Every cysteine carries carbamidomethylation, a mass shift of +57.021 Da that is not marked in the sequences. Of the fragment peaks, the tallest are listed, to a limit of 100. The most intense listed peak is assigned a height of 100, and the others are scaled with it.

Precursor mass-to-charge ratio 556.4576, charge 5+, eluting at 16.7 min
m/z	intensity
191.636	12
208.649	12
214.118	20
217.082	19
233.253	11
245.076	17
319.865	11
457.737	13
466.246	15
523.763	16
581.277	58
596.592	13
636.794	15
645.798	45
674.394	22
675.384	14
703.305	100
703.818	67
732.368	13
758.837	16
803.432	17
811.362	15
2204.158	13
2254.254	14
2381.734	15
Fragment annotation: y6 (674.394), y7 (803.432), y8^2 (466.246), y9^2 (523.763), y10^2 (581.277), y11^2 (645.798), y12^2 (703.305), b2 (214.118), y8-NH3^2 (457.737), y11-H2O^2 (636.794), y13-H2O^2 (758.837), int. SE (217.082), int. ED (245.076)
Sequence: NVAKPGVTSTSDSEDEDDQEGGEKKR, highly likely
Modifications: none; Formula: C110H180N34O50; Error: -2.6 ppm; Share of listed intensity explained: 64%; Backbone bonds with an ion: 8 of 25; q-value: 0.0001; Source protein: PC4 and SFRS1-interacting protein (Psip1, A0A061IJB5); Position in protein: 262-287; Taxon: Cricetulus griseus; Measured neutral mass: 2777.252 Da; Order not shown by the fragments: N1-V2, A3-E14, G21-R26

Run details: The sample derives from Cricetulus griseus. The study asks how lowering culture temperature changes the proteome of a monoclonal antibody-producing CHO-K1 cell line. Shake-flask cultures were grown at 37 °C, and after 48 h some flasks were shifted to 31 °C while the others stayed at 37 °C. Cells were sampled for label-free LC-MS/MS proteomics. Experimental condition: strain: CHO-K1 (monoclonal antibody producing); material: cells; medium: SFM-II; treatment: 37 °C (no shift). Protease for the digest: trypsin. Instrument = Orbitrap Eclipse; fragmentation = HCD.